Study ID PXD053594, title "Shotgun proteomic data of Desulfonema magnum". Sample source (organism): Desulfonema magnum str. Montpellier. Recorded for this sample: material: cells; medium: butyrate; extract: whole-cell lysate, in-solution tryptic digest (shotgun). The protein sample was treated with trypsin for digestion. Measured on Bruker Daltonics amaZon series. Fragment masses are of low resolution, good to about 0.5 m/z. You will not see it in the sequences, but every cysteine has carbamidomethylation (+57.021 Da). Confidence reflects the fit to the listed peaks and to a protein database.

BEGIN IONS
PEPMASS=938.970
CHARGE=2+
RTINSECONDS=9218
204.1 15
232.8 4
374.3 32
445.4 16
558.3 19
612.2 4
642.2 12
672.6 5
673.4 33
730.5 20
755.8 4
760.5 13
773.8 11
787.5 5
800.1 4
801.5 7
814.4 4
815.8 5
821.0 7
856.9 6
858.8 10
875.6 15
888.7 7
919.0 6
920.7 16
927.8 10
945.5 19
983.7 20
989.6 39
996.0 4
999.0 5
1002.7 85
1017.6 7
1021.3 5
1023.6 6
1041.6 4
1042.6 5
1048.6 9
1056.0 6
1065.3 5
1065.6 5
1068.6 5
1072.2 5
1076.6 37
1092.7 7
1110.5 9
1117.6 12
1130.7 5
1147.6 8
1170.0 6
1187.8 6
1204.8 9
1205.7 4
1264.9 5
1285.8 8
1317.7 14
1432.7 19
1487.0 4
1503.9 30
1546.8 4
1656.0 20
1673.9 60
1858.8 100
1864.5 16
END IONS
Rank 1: AFIDLLSDGGSAGDIAGIGK, 99%
Modifications: none
Explained intensity: 61%
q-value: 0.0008
Observed mass: 1875.925 Da
Order not fixed by the main ion series: A1-I3, D4-L5, L6-S7, G13-D14, G17-I18, G19-K20
Annotated peaks: 204.1 (y2), 374.3 (y4), 445.4 (y5), 558.3 (y6), 673.4 (y7 or b6), 730.5 (y8), 760.5 (b7), 773.8 (y17^2+), 801.5 (y9), 821.0 (y18-18^2+), 875.6 (b8), 888.7 (y10), 945.5 (y11), 989.6 (b10), 1002.7 (y12), 1048.6 (a11), 1076.6 (b11), 1117.6 (y13), 1147.6 (b12), 1204.8 (b13 or y14), 1317.7 (y15), 1432.7 (b15), 1503.9 (b16), 1656.0 (b18-18), 1673.9 (b18)